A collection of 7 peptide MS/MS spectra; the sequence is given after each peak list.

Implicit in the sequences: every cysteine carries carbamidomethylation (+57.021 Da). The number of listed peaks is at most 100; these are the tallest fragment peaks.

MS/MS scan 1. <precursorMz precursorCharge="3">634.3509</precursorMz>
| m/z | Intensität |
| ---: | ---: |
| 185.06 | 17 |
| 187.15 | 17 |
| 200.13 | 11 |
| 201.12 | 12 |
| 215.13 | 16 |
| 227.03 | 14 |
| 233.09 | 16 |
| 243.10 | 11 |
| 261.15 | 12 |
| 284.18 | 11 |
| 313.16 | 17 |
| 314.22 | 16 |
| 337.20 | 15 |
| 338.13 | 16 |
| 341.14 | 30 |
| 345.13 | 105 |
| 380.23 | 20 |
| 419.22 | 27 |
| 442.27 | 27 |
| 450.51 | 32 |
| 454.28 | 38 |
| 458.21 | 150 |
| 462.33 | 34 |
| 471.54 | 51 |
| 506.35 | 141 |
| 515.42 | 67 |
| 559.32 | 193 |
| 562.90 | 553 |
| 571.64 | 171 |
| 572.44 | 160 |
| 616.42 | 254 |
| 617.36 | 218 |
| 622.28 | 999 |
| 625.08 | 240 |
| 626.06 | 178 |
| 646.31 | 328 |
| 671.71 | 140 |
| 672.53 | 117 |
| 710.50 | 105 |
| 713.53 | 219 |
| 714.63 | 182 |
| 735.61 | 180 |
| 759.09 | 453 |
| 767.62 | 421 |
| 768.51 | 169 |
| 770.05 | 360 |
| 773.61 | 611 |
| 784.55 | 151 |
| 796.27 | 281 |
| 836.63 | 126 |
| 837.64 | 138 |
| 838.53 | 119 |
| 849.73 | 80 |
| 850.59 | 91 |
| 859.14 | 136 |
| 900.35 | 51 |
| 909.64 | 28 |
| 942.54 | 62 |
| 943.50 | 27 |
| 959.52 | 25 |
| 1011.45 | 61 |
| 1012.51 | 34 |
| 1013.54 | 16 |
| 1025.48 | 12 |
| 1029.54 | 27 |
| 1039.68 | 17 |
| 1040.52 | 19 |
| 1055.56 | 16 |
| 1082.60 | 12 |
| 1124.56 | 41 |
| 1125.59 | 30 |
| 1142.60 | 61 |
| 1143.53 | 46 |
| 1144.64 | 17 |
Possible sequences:
  LSNQVSTIVSLLSTLCR[+10.0083] 0.99
Intensity explained: 36%
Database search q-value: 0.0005
Protein's organism: Homo sapiens
Neutral mass: 1900.031 Da
Order not shown by the fragments: L1-V9
Interpreted peaks:
m/z 345.13: y2
m/z 380.23: y6 2+
m/z 458.21: y3
m/z 506.35: b10-H2O 2+
m/z 515.42: b10 2+
m/z 559.32: y4
m/z 562.90: b11-H2O 2+
m/z 571.64: b11 2+
m/z 646.31: y5
m/z 713.53: b14-H2O 2+
m/z 759.09: y6
m/z 770.05: b15-H2O 2+
m/z 859.14: b16 2+
m/z 942.54: b9
m/z 943.50: b9 isotope
m/z 959.52: y8
m/z 1011.45: b10-H2O
m/z 1029.54: b10
m/z 1124.56: b11-H2O
m/z 1142.60: b11
m/z 1143.53: b11 isotope

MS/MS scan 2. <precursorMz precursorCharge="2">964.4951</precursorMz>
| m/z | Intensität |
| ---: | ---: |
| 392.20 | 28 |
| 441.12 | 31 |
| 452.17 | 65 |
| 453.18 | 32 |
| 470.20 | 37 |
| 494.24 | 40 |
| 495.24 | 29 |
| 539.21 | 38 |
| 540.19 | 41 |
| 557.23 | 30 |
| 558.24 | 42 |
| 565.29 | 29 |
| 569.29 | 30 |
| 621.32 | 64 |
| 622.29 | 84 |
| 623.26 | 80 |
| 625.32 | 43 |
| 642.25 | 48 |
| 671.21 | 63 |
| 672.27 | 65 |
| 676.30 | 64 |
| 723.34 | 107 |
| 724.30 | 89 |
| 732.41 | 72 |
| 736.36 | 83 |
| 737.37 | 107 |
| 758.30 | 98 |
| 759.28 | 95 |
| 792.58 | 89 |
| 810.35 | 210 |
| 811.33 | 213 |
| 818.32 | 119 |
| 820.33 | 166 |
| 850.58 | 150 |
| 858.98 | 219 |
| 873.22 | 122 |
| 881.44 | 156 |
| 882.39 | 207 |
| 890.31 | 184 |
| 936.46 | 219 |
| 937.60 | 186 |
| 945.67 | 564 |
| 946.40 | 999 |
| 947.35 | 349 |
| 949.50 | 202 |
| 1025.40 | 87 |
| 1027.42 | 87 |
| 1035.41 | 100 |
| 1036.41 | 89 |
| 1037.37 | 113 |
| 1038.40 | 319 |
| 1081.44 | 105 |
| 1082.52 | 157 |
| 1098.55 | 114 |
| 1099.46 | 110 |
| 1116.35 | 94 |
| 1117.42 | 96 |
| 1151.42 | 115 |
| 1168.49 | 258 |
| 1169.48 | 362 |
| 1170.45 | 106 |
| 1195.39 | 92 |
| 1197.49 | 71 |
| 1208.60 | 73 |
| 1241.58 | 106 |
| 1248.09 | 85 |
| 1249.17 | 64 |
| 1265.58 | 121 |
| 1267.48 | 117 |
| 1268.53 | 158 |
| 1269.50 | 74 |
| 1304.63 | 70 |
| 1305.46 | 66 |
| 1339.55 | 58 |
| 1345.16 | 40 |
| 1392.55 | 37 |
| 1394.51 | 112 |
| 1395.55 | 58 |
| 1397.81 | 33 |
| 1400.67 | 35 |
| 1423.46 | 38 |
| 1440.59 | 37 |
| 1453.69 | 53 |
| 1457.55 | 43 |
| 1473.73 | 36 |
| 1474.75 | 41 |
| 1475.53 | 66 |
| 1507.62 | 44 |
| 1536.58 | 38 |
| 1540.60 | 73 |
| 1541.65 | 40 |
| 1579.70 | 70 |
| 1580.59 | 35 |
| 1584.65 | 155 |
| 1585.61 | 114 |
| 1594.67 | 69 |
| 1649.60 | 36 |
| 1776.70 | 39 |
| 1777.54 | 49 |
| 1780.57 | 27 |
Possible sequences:
  M[+15.9949]WSIENIAFGSGGGLLQK[+4.0251] 0.98
Intensity explained: 15%
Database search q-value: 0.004
Protein's organism: Homo sapiens
Neutral mass: 1926.976 Da
Order not shown by the fragments: M1-W2, A8-F9, G10-S11, Q17-K18
Interpreted peaks:
m/z 392.20: y3
m/z 676.30: y7
m/z 820.33: y9
m/z 873.22: b7-NH3
m/z 890.31: b7
m/z 949.50: y10-H2O
m/z 1038.40: y11
m/z 1151.42: y12
m/z 1265.58: y13
m/z 1394.51: y14
m/z 1423.46: b14
m/z 1507.62: y15
m/z 1536.58: b15
m/z 1594.67: y16
m/z 1649.60: b16

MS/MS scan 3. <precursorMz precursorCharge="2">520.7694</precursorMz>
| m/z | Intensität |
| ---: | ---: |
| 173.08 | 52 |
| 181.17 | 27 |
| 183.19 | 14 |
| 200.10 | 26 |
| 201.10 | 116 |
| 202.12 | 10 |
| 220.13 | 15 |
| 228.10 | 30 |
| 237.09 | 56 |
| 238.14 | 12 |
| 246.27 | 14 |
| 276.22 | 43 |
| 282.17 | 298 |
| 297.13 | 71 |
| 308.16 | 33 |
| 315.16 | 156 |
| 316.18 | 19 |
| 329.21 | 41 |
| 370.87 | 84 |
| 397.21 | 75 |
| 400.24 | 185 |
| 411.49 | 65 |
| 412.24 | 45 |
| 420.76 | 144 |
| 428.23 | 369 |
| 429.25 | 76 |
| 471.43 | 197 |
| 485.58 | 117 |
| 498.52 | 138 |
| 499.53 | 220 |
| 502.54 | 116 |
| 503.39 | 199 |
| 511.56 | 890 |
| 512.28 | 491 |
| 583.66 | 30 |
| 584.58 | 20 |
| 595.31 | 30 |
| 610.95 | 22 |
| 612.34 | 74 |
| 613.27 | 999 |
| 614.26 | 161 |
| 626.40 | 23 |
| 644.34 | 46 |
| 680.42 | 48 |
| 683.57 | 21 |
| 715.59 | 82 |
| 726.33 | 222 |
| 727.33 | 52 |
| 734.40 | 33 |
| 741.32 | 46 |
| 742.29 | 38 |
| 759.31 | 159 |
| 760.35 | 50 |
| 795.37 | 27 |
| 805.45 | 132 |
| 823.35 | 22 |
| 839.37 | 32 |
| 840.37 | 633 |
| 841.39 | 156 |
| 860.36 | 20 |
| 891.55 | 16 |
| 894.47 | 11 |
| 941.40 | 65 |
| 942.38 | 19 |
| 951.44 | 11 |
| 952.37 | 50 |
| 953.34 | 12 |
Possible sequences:
  VTNLSEDTR[+6.0201] 0.99
Intensity explained: 69%
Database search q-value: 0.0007
Protein's organism: Homo sapiens
Neutral mass: 1039.524 Da
Order not shown by the fragments: S5-E6
Interpreted peaks:
m/z 173.08: a2
m/z 181.17: y1
m/z 201.10: b2
m/z 282.17: y2
m/z 297.13: b3-H2O
m/z 315.16: b3
m/z 397.21: y3
m/z 400.24: a4
m/z 420.76: y7 2+
m/z 428.23: b4
m/z 429.25: b4 isotope
m/z 471.43: y8 2+
m/z 511.56: p-H2O 2+
m/z 595.31: y5-H2O
m/z 613.27: y5
m/z 614.26: y5 isotope
m/z 626.40: b6-H2O
m/z 644.34: b6
m/z 726.33: y6
m/z 727.33: y6 isotope
m/z 741.32: b7-H2O
m/z 759.31: b7
m/z 760.35: b7 isotope
m/z 823.35: y7-NH3
m/z 840.37: y7
m/z 841.39: y7 isotope
m/z 860.36: b8
m/z 941.40: y8
m/z 942.38: y8 isotope

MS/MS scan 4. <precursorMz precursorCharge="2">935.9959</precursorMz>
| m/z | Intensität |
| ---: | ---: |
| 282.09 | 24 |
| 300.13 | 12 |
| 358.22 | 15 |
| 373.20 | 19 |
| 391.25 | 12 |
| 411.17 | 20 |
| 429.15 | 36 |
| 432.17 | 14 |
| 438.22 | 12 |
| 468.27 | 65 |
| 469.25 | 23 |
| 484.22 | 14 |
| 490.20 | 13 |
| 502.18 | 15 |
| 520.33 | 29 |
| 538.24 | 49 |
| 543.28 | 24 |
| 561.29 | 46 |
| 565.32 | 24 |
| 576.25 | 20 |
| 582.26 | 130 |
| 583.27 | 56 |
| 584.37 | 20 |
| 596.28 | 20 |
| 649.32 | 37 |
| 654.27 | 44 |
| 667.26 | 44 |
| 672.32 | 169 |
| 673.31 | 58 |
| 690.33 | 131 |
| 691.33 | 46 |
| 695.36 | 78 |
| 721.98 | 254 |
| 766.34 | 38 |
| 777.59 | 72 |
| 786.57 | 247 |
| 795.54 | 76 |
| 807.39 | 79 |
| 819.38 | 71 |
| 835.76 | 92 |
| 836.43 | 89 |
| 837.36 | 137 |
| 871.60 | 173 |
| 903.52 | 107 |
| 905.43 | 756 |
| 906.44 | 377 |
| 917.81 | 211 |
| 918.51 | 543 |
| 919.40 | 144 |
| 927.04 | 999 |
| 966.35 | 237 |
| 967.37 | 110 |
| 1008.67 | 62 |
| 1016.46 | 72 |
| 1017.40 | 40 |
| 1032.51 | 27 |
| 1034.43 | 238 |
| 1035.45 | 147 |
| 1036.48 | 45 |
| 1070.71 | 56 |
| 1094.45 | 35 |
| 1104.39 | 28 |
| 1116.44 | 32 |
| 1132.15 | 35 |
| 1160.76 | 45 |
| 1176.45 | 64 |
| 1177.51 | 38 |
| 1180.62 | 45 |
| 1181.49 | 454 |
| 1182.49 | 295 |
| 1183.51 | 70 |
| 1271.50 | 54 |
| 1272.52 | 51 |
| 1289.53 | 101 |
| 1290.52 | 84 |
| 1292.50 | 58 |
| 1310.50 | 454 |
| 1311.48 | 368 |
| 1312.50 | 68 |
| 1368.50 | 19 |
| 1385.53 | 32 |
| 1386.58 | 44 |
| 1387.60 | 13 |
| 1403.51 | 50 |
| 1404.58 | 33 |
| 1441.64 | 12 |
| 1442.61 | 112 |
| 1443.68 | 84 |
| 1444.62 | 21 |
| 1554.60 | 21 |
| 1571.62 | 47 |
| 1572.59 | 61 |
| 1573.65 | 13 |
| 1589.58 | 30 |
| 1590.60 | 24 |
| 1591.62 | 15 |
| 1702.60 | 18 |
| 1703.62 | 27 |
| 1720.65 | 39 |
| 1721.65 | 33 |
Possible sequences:
  EAVEK[+4.0251]EFEPLLNWMK[+4.0251] 0.99
Intensity explained: 73%
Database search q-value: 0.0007
Protein's organism: Homo sapiens
Neutral mass: 1869.977 Da
Order not shown by the fragments: V3-E4, P9-L10
Interpreted peaks:
m/z 429.15: b4
m/z 468.27: y3
m/z 469.25: y3 isotope
m/z 543.28: b5-H2O
m/z 561.29: b5
m/z 582.26: y4
m/z 583.27: y4 isotope
m/z 672.32: b6-H2O
m/z 690.33: b6
m/z 691.33: b6 isotope
m/z 695.36: y5
m/z 721.98: y11 2+
m/z 786.57: y12 2+ or b13-H2O 2+
m/z 819.38: b7-H2O
m/z 835.76: y13 2+
m/z 837.36: b7
m/z 871.60: y14 2+
m/z 905.43: y7
m/z 906.44: y7 isotope
m/z 927.04: p-H2O 2+
m/z 966.35: b8
m/z 967.37: b8 isotope
m/z 1016.46: y8-H2O
m/z 1034.43: y8
m/z 1035.45: y8 isotope
m/z 1176.45: b10
m/z 1177.51: b10 isotope
m/z 1181.49: y9
m/z 1182.49: y9 isotope
m/z 1271.50: b11-H2O
m/z 1289.53: b11
m/z 1290.52: b11 isotope
m/z 1292.50: y10-H2O
m/z 1310.50: y10
m/z 1311.48: y10 isotope
m/z 1385.53: b12-H2O
m/z 1386.58: b12-NH3
m/z 1387.60: b12-NH3 isotope
m/z 1403.51: b12
m/z 1404.58: b12 isotope
m/z 1442.61: y11
m/z 1443.68: y11 isotope
m/z 1554.60: y12-NH3
m/z 1572.59: b13-NH3
m/z 1573.65: b13-NH3 isotope
m/z 1589.58: b13
m/z 1590.60: b13 isotope
m/z 1703.62: b14-NH3
m/z 1720.65: b14
m/z 1721.65: b14 isotope

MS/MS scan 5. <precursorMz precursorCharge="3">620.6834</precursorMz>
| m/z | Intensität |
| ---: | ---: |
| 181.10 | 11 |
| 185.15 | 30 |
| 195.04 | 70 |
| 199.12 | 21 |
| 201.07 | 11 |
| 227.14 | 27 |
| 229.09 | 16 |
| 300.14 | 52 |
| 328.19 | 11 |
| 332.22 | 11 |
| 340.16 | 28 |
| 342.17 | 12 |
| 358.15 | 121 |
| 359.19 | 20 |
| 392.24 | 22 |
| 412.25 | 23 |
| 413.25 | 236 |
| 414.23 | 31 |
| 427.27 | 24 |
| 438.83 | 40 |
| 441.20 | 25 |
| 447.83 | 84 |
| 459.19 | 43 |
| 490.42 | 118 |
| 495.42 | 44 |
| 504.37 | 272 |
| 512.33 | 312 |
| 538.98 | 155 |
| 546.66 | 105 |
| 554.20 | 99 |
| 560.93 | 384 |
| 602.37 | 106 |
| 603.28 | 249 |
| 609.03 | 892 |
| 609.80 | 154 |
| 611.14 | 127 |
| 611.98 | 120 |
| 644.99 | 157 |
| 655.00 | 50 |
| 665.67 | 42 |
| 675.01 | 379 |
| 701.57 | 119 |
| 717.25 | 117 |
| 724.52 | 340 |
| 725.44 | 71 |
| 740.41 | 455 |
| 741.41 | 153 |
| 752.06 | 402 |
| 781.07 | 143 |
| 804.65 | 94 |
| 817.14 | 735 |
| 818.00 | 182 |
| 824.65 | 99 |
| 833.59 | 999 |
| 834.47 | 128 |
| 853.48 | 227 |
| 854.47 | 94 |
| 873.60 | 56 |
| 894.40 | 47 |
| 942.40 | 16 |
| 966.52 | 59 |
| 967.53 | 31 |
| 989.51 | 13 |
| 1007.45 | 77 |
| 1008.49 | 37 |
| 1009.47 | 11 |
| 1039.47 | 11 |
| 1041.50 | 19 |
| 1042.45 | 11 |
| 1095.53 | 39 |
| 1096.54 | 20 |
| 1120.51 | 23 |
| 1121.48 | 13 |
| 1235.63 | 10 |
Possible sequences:
  GHYTIGK[+8.0142]EIIDLVLDR[+10.0083] 0.99
Intensity explained: 60%
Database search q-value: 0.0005
Neutral mass: 1859.028 Da
Order not shown by the fragments: G1-H2, G6-K7
Interpreted peaks:
m/z 185.15: y1
m/z 195.04: b2
m/z 300.14: y2
m/z 340.16: b3-H2O
m/z 358.15: b3
m/z 359.19: b3 isotope
m/z 413.25: y3
m/z 414.23: y3 isotope
m/z 427.27: y7 2+
m/z 438.83: b8-H2O 2+
m/z 441.20: b4-H2O
m/z 447.83: b8 2+
m/z 459.19: b4
m/z 504.37: b9 2+
m/z 512.33: y4
m/z 554.20: b5-H2O
m/z 560.93: b10 2+
m/z 644.99: y11 2+
m/z 675.01: b12 2+
m/z 701.57: y12 2+
m/z 724.52: b13 2+
m/z 740.41: y6
m/z 741.41: y6 isotope
m/z 752.06: y13 2+
m/z 781.07: b14 2+
m/z 824.65: y14-H2O 2+
m/z 833.59: y14 2+
m/z 853.48: y7
m/z 854.47: y7 isotope
m/z 894.40: b8
m/z 966.52: y8
m/z 967.53: y8 isotope
m/z 1007.45: b9
m/z 1008.49: b9 isotope
m/z 1095.53: y9
m/z 1096.54: y9 isotope
m/z 1120.51: b10
m/z 1121.48: b10 isotope
m/z 1235.63: b11

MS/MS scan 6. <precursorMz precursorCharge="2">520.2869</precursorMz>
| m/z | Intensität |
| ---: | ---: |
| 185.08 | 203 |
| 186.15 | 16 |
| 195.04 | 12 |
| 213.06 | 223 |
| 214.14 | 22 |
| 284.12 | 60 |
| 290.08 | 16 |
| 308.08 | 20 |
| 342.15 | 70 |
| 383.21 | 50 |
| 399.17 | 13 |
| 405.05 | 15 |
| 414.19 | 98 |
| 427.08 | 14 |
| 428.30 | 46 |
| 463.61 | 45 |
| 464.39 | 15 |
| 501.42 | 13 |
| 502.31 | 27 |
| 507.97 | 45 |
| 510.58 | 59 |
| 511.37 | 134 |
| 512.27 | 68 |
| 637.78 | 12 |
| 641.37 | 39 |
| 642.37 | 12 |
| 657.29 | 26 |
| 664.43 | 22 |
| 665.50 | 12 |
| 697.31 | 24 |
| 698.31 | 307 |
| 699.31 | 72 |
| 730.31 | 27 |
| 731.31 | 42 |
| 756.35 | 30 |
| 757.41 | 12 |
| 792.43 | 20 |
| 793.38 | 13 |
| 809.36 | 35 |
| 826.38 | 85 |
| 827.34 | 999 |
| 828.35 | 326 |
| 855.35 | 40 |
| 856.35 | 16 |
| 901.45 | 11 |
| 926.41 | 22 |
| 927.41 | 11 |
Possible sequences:
  LVEGEEVVR[+10.0083] 0.99
Intensity explained: 81%
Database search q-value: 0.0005
Protein's organism: Homo sapiens
Neutral mass: 1038.559 Da
Order not shown by the fragments: none
Interpreted peaks:
m/z 185.08: y1 or a2
m/z 213.06: b2
m/z 284.12: y2
m/z 342.15: b3
m/z 383.21: y3
m/z 399.17: b4
m/z 414.19: y7 2+
m/z 463.61: y8 2+
m/z 511.37: p-H2O 2+
m/z 641.37: y5
m/z 642.37: y5 isotope
m/z 657.29: b6
m/z 698.31: y6
m/z 699.31: y6 isotope
m/z 756.35: b7
m/z 757.41: b7 isotope
m/z 809.36: y7-H2O
m/z 827.34: y7
m/z 828.35: y7 isotope
m/z 855.35: b8
m/z 856.35: b8 isotope
m/z 926.41: y8
m/z 927.41: y8 isotope

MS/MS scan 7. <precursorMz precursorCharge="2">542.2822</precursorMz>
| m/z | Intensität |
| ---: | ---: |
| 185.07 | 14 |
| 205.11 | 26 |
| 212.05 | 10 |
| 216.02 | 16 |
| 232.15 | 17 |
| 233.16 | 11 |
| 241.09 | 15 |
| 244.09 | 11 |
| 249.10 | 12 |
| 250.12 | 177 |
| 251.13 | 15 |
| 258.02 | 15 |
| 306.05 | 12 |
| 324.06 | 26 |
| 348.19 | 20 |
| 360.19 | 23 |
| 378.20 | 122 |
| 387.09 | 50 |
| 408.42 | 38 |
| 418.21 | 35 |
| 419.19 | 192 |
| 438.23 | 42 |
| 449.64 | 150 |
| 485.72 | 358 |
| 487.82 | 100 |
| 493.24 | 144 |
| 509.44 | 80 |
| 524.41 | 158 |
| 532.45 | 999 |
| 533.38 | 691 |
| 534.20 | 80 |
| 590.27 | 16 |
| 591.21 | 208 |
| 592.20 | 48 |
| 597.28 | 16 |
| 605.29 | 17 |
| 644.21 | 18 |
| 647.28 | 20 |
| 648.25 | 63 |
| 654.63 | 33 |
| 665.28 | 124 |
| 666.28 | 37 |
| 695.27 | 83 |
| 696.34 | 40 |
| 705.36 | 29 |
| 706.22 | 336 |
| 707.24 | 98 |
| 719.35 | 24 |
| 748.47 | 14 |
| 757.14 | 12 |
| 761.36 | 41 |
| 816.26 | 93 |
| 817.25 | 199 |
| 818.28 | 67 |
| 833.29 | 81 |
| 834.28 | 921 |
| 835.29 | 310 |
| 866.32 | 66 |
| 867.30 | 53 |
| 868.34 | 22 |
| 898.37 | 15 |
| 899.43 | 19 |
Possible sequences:
  LK[+8.0142]QDGDSFR[+10.0083] 0.99
Intensity explained: 54%
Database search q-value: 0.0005
Protein's organism: Homo sapiens
Neutral mass: 1082.550 Da
Order not shown by the fragments: S7-F8
Interpreted peaks:
m/z 185.07: y1
m/z 250.12: b2
m/z 360.19: b3-H2O
m/z 378.20: b3
m/z 419.19: y3
m/z 485.72: y8 2+
m/z 493.24: b4
m/z 534.20: y4
m/z 591.21: y5
m/z 592.20: y5 isotope
m/z 647.28: b6-H2O
m/z 648.25: b6-NH3
m/z 665.28: b6
m/z 666.28: b6 isotope
m/z 706.22: y6
m/z 707.24: y6 isotope
m/z 816.26: y7-H2O
m/z 817.25: y7-NH3
m/z 818.28: y7-NH3 isotope
m/z 834.28: y7
m/z 835.29: y7 isotope
m/z 899.43: b8

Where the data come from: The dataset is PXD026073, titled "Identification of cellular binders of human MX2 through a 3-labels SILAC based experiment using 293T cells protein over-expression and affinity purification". In terms of species, the sample is from Homo sapiens. SILAC-labelled 293T cells transfected with tagged constructs; streptavidin affinity purification; pooled samples on SDS-PAGE, in-gel trypsin digestion; nanoLC C18 reversed phase, Orbitrap Velos Pro, data-dependent Top20 CID. Protease for the digest: trypsin. Instrument for these spectra: LTQ Orbitrap Velos. The fragment scans are low resolution (about ±0.5 m/z).